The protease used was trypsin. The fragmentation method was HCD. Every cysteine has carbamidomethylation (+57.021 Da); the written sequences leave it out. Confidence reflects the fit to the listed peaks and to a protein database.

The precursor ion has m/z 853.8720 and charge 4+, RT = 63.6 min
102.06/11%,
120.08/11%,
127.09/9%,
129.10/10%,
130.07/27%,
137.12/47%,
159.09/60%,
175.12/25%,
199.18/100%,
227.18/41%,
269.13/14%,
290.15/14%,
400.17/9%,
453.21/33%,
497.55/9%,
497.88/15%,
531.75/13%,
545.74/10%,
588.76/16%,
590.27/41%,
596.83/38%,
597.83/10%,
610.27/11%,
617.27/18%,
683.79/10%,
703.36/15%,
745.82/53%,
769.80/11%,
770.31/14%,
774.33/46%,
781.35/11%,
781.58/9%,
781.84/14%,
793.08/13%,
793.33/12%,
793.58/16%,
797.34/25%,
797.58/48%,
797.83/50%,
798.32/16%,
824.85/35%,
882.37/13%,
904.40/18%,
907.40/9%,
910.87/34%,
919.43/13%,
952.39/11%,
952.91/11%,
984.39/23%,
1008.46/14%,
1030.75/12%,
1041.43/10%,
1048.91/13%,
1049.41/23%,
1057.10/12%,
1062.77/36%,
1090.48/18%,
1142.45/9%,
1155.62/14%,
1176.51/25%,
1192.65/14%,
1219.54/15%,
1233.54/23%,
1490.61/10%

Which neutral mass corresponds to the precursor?
Multiplying (m/z − 1.00728) by 4 gives a neutral mass of 3411.459 Da.

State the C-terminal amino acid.
R = arginine.

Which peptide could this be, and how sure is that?
ILPGNMKDNFWEM(ox)GDTGPCGPCSEIHYDR
Confidence: 98%
Other candidates: none close

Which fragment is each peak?
| m/z | ion |
|---|---|
| 102.06 | Imm-E |
| 120.08 | Imm-F |
| 159.09 | Imm-W |
| 175.12 | y1 |
| 199.18 | a2 |
| 227.18 | b2 |
| 269.13 | int(PGN) |
| 290.15 | y2 |
| 400.17 | int(PGNM) |
| 453.21 | y3 |
| 497.55 | y12³⁺ |
| 497.88 | y12³⁺ M+1 |
| 588.76 | y9²⁺ |
| 590.27 | y4 |
| 617.27 | y10²⁺ |
| 703.36 | y5 |
| 745.82 | y12²⁺ |
| 774.33 | y13²⁺ |
| 824.85 | y14²⁺ |
| 882.37 | y15²⁺ |
| 910.87 | y16²⁺ |
| 919.43 | y7 |
| 952.39 | y17-CH4SO²⁺ |
| 984.39 | y17²⁺ |
| 1048.91 | y18²⁺ |
| 1049.41 | y18²⁺ M+1 |
| 1062.77 | y27³⁺ |
| 1090.48 | b19²⁺ |
| 1176.51 | y9 |
| 1233.54 | y10 |
| 1490.61 | y12 |

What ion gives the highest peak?
The peak at m/z 199.18 is a2: the first 2 residues (IL), charge 1+, minus CO.

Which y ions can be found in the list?
y1, y2, y3, y4, y5, y7, y9, y10, y12, y13, y14, y15, y16, y17, y18 and y27.